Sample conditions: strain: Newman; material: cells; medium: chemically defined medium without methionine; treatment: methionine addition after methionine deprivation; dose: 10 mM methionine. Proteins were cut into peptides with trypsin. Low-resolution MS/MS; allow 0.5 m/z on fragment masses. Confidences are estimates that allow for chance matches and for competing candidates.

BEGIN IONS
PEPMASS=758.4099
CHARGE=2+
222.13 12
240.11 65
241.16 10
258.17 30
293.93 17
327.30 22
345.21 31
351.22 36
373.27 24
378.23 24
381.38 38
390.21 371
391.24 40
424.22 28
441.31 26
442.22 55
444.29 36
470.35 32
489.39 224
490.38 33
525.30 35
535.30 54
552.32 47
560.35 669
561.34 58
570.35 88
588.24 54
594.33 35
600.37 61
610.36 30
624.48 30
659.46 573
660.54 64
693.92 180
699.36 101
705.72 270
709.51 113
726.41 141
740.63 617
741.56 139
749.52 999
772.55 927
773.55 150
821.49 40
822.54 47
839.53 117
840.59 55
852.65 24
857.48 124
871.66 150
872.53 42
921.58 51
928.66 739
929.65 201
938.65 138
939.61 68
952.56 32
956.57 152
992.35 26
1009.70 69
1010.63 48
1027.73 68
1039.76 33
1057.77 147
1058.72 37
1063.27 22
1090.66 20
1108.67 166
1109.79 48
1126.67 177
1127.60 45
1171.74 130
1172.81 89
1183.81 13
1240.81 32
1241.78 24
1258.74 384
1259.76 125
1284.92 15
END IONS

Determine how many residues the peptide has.
Residues: 15.

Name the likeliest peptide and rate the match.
{"EKSNEGVIVAVGTGR": "99%"}

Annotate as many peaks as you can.
- 390.21: y4
- 489.39: y5
- 560.35: y6
- 659.46: y7
- 772.55: y8
- 871.66: y9
- 928.66: y10
- 1057.77: y11
- 1171.74: y12
- 1258.74: y13
- 693.92: y14^2
- 258.17: b2
- 345.21: b3
- 588.24: b5
- 857.48: b8
- 956.57: b9
- 1027.73: b10
- 1126.67: b11
- 1183.81: b12
- 373.27: y4-NH3
- 1039.76: y11-H2O
- 1240.81: y13-H2O
- 240.11: b2-H2O
- 327.30: b3-H2O
- 441.31: b4-H2O
- 442.22: b4-NH3
- 570.35: b5-H2O
- 726.41: b7-H2O
- 839.53: b8-H2O
- 938.65: b9-H2O
- 1009.70: b10-H2O
- 1108.67: b11-H2O
- 749.52: prec-H2O^2
- 391.24: y4+i
- 490.38: y5+i
- 561.34: y6+i
- 660.54: y7+i
- 773.55: y8+i
- 872.53: y9+i
- 929.65: y10+i
- 1058.72: y11+i
- 1127.60: b11+i
- 1172.81: y12+i
- 1259.76: y13+i

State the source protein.
Co-chaperonin GroES (groES, A6QIM8), residues 32 to 46.

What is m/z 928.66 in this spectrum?
At m/z 928.66 the ion is y10, which denotes the last 10 residues (GVIVAVGTGR), charge 1+.

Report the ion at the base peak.
The peak at m/z 749.52 belongs to prec-H2O^2, i.e. the whole peptide after loss of water.